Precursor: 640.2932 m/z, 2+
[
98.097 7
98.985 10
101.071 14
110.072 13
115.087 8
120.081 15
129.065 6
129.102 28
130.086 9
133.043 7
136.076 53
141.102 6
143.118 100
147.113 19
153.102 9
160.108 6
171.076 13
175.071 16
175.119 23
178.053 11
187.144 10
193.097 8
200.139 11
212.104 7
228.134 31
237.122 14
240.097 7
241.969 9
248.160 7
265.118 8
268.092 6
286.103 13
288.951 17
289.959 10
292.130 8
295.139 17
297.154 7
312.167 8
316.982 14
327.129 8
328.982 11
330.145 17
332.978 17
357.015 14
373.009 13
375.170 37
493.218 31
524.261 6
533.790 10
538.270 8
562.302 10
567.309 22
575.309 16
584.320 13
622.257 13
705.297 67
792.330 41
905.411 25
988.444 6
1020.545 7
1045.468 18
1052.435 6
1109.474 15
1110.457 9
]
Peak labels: a1 (143.118), y6 (705.297), y7 (792.330), b3 (375.170), y4 (493.218), b2 (228.134), y8 (905.411), y1 (175.119), y10-CH4SO (1045.468), y10 (1109.474), a2 (200.139), Imm-C(cam) (133.043), y9-CH4SO (988.444)
Peptide call: [Carbamidomethyl]-LGM[Oxidation]LSPDGTC[Carbamidomethyl]R (85%)
Calculated monoisotopic mass: 1278.5697 Da
Mass error: +1.7 ppm
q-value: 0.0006

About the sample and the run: Proteins were digested with trypsin. Run on Q Exactive, fragmented with HCD.